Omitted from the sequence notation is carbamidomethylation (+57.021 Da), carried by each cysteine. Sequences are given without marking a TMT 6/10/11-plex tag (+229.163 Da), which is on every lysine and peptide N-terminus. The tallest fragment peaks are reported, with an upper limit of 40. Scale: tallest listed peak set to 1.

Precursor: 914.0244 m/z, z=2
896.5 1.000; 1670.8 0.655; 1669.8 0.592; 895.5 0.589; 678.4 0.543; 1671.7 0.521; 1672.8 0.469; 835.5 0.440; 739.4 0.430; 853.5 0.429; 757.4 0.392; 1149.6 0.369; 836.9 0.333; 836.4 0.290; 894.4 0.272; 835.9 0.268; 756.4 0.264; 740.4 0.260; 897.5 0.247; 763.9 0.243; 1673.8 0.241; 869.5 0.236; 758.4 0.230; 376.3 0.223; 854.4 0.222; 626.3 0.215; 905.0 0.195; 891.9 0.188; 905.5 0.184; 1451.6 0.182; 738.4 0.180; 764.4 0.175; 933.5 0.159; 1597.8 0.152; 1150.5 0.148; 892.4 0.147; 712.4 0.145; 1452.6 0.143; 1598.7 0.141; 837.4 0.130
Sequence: ASTSKSESSQK [near certain, 99%]
Elemental formula: C68[13C]12H138N17[15N]3O27
Theoretical neutral mass: 1826.0354 Da
Mass error: -0.6 ppm
Cleavages seen: 5 of 10
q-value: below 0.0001
Precursor neutral mass: 1826.034 Da
Residues whose order the peaks leave open: S2-S4, S6-E7, S8-Q10
Assignments:
y1 376.3
y7^2 626.3
y4 678.4
y10^2 763.9
y6 894.4
parent-H2O^2 905.0
b5 933.5
b7 1149.6
b7 13C 1150.5
b10 1451.6
b10 13C 1452.6

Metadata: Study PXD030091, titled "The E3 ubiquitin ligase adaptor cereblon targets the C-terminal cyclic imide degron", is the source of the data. Species in the dataset: Homo sapiens and Bos taurus. Experimental condition: strain: HEK293T; material: cells. Digest: trypsin. Data were collected with CID fragmentation on Orbitrap Fusion Lumos. MS2 resolution: low (0.5 m/z tolerance).